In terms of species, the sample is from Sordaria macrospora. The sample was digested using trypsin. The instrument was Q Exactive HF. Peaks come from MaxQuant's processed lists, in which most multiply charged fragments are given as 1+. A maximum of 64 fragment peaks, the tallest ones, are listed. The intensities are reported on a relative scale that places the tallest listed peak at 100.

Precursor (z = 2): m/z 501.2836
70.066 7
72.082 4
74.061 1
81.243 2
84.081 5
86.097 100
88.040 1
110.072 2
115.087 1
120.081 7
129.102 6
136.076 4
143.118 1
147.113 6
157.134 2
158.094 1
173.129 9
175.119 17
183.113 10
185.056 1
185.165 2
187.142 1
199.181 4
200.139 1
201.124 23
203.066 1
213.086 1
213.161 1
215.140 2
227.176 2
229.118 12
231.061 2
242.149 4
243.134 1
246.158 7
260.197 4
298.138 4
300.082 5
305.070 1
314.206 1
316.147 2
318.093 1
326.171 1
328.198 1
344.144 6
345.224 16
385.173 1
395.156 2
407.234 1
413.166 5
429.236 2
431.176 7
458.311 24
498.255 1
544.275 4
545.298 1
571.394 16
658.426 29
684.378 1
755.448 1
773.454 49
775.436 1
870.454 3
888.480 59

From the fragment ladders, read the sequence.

The precursor at m/z 501.2836, charge 2+, has a neutral mass of 1000.553 Da.

Reading the y ions from the C-terminus, with water plus a proton (19.018) as the start:
y1 175.119: +156.101 = R
y2 246.158: +71.039 = A
y3 345.224: +99.066 = V
y4 458.311: +113.087 = L/I
y5 571.394: +113.083 = L/I
y6 658.426: +87.032 = S
y7 773.454: +115.028 = D
y8 888.480: +115.026 = D
Subtract the last y ion from the whole peptide (MH+): 113.08 = L/I

Beginning at a proton (1.007), read the b ions from the N-terminus:
b2 229.118: +228.111 = a mass that would fit D + L/I, or E + V, or M + P
b3 344.144: +115.026 = D
b4 431.176: +87.032 = S

Peptide match IDDSLLVAR; calc. mass 1000.555 Da. The ladders do not distinguish L from I.

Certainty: 99%
Annotation: y1 = 175.119, y2 = 246.158, y3 = 345.224, y4 = 458.311, y5 = 571.394, y6 = 658.426, y7 = 773.454, y8 = 888.480, b2 = 229.118, b3 = 344.144, b4 = 431.176, y1-NH3 = 158.094, y3-NH3 = 328.198, y7-H2O = 755.448, b4-H2O = 413.166, a2 = 201.124, a3 = 316.147, int. DS-H2O = 185.056, int. LV-CO = 185.165, int. LL-CO = 199.181, int. DS = 203.066, int. LV = 213.161, int. LL = 227.176, int. DD = 231.061, int. DDS-H2O = 300.082, int. SLL = 314.206, int. DDS = 318.093, int. DSLL = 429.236, imm V = 72.082, imm L/I = 86.097, imm D = 88.040